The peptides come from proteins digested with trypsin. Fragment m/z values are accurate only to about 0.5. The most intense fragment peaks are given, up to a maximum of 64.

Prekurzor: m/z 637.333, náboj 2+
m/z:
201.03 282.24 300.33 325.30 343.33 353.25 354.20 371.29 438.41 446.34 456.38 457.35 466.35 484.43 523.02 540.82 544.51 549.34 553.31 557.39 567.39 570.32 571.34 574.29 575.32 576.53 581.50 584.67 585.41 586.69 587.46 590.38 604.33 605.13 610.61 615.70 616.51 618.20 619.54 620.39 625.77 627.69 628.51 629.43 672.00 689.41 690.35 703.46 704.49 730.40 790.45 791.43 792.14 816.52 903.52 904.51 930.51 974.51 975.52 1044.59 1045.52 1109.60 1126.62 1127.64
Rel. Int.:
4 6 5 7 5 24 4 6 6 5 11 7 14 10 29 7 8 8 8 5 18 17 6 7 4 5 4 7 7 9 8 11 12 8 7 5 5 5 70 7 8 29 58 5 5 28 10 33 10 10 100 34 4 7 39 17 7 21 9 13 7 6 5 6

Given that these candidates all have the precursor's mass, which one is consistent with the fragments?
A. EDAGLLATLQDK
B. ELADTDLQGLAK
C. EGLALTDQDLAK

(C)
b and y ions with a match: 2 for A, 2 for B and 12 for C.

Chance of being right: 0.99
What each peak is: 790.45 y7 | 628.51 p-H2O(2+) | 903.52 y8 | 791.43 y7 13C | 689.41 y6 | 353.25 b4-H2O | 974.51 y9 | 567.39 b6-H2O | 904.51 y8 13C | 466.35 b5-H2O | 456.38 a5 | 484.43 b5 | 690.35 y6 13C | 975.52 y9 13C | 544.51 y10(2+) | 574.29 y5 | 585.41 b6 | 371.29 b4 | 282.24 b3-H2O | 1109.60 b11-H2O | 1126.62 y11-H2O | 343.33 a4 | 300.33 b3 | 446.34 y4